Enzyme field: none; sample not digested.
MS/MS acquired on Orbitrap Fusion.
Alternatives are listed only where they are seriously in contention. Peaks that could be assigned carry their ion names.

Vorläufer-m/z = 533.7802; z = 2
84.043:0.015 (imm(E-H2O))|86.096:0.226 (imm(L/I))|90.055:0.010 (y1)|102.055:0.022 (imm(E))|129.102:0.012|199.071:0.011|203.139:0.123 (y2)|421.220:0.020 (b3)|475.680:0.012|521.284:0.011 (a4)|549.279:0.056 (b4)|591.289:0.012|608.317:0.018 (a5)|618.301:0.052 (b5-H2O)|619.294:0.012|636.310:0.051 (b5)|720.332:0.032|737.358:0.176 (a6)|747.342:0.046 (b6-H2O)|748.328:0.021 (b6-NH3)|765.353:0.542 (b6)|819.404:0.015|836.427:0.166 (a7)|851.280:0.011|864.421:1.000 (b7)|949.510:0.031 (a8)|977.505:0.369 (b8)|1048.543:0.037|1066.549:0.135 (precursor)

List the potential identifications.
RTYQSEVLA - 99%

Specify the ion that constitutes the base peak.
The peak at m/z 864.421 comes from b7, that is, the first 7 residues (RTYQSEV), charge 1+.

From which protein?
Oncostatin-M-specific receptor subunit beta (OSMR, Q99650), residues 19 to 27.

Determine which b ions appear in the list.
b3, b4, b5, b6, b7 and b8.